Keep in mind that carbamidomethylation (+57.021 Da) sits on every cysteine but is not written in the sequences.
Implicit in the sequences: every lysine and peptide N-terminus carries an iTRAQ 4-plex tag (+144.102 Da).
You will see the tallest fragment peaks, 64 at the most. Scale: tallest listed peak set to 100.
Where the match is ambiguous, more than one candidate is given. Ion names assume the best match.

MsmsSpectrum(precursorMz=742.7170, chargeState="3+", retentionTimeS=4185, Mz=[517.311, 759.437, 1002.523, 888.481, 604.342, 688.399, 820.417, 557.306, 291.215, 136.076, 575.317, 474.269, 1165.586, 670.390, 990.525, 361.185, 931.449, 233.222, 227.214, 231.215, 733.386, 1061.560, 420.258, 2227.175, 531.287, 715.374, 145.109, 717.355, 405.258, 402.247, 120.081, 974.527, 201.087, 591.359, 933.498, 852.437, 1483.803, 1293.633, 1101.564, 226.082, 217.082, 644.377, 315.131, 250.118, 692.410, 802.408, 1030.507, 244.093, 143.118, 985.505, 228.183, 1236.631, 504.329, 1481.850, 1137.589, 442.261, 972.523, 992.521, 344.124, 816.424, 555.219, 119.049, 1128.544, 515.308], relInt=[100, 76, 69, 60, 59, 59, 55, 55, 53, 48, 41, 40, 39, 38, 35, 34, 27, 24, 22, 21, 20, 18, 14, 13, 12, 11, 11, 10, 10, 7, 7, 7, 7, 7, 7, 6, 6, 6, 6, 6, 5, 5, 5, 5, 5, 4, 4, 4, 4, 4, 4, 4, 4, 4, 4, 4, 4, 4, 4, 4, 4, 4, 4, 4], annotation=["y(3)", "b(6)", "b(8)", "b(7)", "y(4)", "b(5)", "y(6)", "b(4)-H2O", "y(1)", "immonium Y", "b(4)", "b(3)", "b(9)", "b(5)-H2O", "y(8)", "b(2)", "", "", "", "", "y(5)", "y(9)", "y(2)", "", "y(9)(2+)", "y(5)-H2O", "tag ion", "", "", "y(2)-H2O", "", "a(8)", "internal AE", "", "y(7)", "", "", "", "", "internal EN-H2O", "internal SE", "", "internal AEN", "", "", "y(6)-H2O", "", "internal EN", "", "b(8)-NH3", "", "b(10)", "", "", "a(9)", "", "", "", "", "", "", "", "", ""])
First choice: TDITLAENYAGLSESPEK
Estimated confidence: near certain
Competing matches: none
Chemical formula: C91[13C]6H156N22[15N]2O35
Monoisotopic mass: 2225.1307 Da
Backbone bonds with an ion: 16 of 17
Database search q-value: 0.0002
Residues the ladder does not order: T1-D2

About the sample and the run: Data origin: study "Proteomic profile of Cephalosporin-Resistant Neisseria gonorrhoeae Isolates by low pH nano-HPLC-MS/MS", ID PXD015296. The sample was obtained from Neisseria gonorrhoeae. The study compares the whole-cell proteomes of three extended-spectrum cephalosporin-resistant Neisseria gonorrhoeae clinical isolates with the susceptible reference strain ATCC 49226 to explore resistance mechanisms. All four strains were labelled with iTRAQ 4plex, mixed, and fractionated by high-pH reversed-phase chromatography before low-pH nano-LC-MS/MS. Recorded for this sample: material: cells; medium: GC agar; time: 20 h growth; extract: whole-cell lysate, tryptic peptides; itraq channels: reference strain ATCC 49226 (114) and three cephalosporin-resistant clinical isolates (115, 116, 117). Proteins were cut into peptides with trypsin. The instrument used was Q Exactive.